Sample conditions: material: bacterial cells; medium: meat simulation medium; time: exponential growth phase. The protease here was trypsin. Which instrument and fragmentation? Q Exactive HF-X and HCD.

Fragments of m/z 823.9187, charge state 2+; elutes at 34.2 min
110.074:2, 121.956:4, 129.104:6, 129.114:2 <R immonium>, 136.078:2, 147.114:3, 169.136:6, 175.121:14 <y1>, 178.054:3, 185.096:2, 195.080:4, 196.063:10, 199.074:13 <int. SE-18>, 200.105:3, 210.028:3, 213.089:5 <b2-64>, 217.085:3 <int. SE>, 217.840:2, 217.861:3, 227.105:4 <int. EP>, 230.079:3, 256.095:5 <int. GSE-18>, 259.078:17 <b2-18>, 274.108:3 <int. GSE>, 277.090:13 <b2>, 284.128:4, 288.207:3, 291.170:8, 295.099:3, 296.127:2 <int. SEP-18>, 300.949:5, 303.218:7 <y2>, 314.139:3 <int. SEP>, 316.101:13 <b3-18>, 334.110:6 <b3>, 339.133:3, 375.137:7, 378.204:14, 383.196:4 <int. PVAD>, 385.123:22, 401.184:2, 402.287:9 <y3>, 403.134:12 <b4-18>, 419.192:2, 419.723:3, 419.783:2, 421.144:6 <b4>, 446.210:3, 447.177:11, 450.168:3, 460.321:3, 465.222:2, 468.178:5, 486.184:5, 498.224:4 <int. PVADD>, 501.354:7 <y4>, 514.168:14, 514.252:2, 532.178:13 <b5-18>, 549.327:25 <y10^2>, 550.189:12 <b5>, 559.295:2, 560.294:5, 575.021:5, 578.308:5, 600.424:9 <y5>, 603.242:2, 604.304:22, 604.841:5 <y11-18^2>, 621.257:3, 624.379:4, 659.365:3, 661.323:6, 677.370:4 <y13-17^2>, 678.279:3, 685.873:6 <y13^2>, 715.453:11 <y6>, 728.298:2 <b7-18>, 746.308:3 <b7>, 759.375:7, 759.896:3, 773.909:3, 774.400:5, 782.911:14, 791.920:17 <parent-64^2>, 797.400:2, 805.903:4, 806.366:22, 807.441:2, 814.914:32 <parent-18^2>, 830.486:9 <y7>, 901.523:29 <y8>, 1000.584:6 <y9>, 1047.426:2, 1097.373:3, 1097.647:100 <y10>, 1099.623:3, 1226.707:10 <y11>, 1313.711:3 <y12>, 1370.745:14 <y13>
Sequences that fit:
  EM[Oxidation]GSEPVADDVVVKR (99%)
Modified residues: oxidation on M2
Chemical formula: C68H115N19O26S
Precursor error: +15.0 ppm
Explained intensity: 60%
Bonds covered: 13 of 14
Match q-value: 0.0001